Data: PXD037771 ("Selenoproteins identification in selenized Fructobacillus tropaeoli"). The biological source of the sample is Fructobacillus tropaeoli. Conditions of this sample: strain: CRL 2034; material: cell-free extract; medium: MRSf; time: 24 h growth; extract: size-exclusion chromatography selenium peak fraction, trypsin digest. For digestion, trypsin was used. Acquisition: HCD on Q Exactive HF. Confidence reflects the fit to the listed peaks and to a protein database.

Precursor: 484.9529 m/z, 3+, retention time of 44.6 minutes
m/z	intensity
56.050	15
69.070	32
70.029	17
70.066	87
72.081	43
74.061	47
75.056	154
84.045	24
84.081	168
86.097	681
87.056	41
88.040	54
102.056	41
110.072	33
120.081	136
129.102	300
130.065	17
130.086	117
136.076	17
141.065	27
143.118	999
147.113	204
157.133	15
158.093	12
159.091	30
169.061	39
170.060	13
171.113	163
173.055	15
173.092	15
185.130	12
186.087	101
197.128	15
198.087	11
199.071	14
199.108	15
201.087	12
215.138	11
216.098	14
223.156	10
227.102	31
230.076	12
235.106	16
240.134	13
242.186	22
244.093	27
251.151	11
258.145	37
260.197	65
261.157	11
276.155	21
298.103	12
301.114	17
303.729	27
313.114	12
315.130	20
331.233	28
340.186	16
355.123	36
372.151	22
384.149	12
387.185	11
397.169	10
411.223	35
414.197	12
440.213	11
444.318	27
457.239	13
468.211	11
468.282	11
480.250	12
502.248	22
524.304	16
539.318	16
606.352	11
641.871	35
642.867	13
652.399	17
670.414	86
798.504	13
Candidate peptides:
- GIANEGLKPELALK - 99%
Modifications: none
Calculated mass: 1451.8348 Da
Mass error: +1.4 ppm
Matched intensity: 77%
Cleavages seen: 8 of 13
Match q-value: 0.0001
Source protein: Phosphoglucosamine mutase (glmM, A0A3F3H258)
Location: 16-29
Protein's organism: Fructobacillus tropaeoli
Order taken from the database: G1-I2, N4-L7, P9-E10
Fragment ions:
immonium P	70.066
y1^2	74.061
immonium E-18	84.045
immonium K-17	84.081
immonium L/I	86.097
immonium N	87.056
immonium E	102.056
y1-18	129.102
y1-17	130.086
a2	143.118
y1	147.113
internal-IA-28	157.133
internal-AN-28	158.093
b2	171.113
internal-IA	185.130
internal-AN	186.087
internal-PE-28	199.108
internal-NE-28	216.098
internal-PE	227.102
y2-18	242.186
internal-NE	244.093
y2	260.197
internal-NEG	301.114
internal-ANE	315.130
y3	331.233
internal-PEL	340.186
internal-ANEG	372.151
internal-PELA	411.223
internal-NEGL	414.197
y4	444.318
b5-17	468.211
internal-LKPE	468.282
internal-PELAL	524.304
y11^2	606.352
y12^2	641.871
y6-18	652.399
y6	670.414
y7	798.504